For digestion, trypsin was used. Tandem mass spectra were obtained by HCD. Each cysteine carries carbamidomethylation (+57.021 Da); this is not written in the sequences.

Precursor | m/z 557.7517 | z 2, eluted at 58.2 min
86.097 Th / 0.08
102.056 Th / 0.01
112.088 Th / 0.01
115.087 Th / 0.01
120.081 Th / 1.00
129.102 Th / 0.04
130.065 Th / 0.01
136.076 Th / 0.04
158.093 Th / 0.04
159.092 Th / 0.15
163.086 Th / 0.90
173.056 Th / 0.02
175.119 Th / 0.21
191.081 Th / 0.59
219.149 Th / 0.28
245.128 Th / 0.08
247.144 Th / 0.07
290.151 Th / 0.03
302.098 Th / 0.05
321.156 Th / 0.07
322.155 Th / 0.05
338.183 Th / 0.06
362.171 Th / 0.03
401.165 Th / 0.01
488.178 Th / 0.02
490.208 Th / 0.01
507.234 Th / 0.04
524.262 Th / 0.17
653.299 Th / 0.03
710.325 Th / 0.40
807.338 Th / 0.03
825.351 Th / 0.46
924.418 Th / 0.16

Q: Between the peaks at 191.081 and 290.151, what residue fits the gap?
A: The residue matching the gap of 99.070 is valine (V), residue mass 99.068.

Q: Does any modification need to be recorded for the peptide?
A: Yes. Mods: carbamylation on the N-terminus.

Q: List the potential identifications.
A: [+43.0058]-FVDGEWYR
Assignment confidence: 0.99

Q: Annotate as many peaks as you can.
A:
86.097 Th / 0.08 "?"
102.056 Th / 0.01 "imm E"
112.088 Th / 0.01 "imm R-NH3"
115.087 Th / 0.01 "?"
120.081 Th / 1.00 "imm F"
129.102 Th / 0.04 "?"
130.065 Th / 0.01 "?"
136.076 Th / 0.04 "imm Y"
158.093 Th / 0.04 "y(1)-NH3"
159.092 Th / 0.15 "imm W"
163.086 Th / 0.90 "a(1)"
173.056 Th / 0.02 "int(DG)"
175.119 Th / 0.21 "y(1)"
191.081 Th / 0.59 "b(1)"
219.149 Th / 0.28 "?"
245.128 Th / 0.08 "?"
247.144 Th / 0.07 "?"
290.151 Th / 0.03 "b(2)"
302.098 Th / 0.05 "int(DGE)"
321.156 Th / 0.07 "y(2)-NH3"
322.155 Th / 0.05 "?"
338.183 Th / 0.06 "y(2)"
362.171 Th / 0.03 "?"
401.165 Th / 0.01 "int(VDGE)"
488.178 Th / 0.02 "int(DGEW)"
490.208 Th / 0.01 "?"
507.234 Th / 0.04 "y(3)-NH3"
524.262 Th / 0.17 "y(3)"
653.299 Th / 0.03 "y(4)"
710.325 Th / 0.40 "y(5)"
807.338 Th / 0.03 "y(6)-H2O"
825.351 Th / 0.46 "y(6)"
924.418 Th / 0.16 "y(7)"